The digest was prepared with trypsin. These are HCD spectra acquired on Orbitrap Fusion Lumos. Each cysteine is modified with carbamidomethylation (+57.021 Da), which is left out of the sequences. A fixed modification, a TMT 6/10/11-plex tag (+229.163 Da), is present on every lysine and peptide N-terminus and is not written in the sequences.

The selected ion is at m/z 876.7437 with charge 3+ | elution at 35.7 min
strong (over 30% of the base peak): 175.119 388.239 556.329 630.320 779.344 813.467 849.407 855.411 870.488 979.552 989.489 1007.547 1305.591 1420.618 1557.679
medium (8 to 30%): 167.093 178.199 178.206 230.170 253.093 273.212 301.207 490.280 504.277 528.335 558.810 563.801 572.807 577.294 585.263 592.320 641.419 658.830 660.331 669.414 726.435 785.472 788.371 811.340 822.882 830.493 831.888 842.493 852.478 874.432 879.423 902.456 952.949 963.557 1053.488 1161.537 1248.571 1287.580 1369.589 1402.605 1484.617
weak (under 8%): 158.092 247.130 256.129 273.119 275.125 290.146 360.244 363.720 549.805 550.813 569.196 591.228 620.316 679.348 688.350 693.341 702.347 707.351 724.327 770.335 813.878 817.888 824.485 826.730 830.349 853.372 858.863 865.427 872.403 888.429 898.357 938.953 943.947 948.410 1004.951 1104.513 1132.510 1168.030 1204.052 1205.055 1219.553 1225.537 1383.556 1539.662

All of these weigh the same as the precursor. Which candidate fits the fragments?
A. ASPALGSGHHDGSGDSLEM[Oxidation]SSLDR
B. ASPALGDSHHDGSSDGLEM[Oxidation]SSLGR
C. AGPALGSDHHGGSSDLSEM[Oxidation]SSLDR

Choice A, ASPALGSGHHDGSGDSLEM[Oxidation]SSLDR.

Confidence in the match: 99%
Annotation: y1-NH3 = 158.09, y1 = 175.12, tag ion = 230.17, internal HH-CO = 247.13, internal HD = 253.09, internal SPA = 256.13, y2-NH3 = 273.12, a1 = 273.21, internal HH = 275.13, y2 = 290.15, b1 = 301.21, a2 = 360.24, b2 = 388.24, b9++ = 504.28, a4 = 528.34, b4 = 556.33, b10-H2O++ = 563.80, b10++ = 572.81, y5 = 577.29, b11++ = 630.32, a5 = 641.42, b12++ = 658.83, y6-CH4SO = 660.33, b5 = 669.41, b13-H2O++ = 693.34, b13++ = 702.35, y6 = 724.33, b6 = 726.44, y15-CH4SO++ = 779.34, a7 = 785.47, b15++ = 788.37, y15++ = 811.34, b7 = 813.47, b16-H2O++ = 822.88, b16++ = 831.89, a8 = 842.49, b8-H2O = 852.48, y7 = 853.37, precursor-CH4SO+++ = 855.41, b8 = 870.49, b17-H2O++ = 879.42, b17++ = 888.43, y8-CH4SO = 902.46, b18-H2O++ = 943.95, b18++ = 952.95, a9 = 979.55, y9-CH4SO = 989.49, b9 = 1007.55, y9 = 1053.49, y10-CH4SO = 1104.51, y11-CH4SO = 1161.54, y11 = 1225.54, y12-CH4SO = 1248.57, y13-CH4SO = 1305.59, y13 = 1369.59, y14-CH4SO = 1420.62, y14 = 1484.62, y15-CH4SO = 1557.68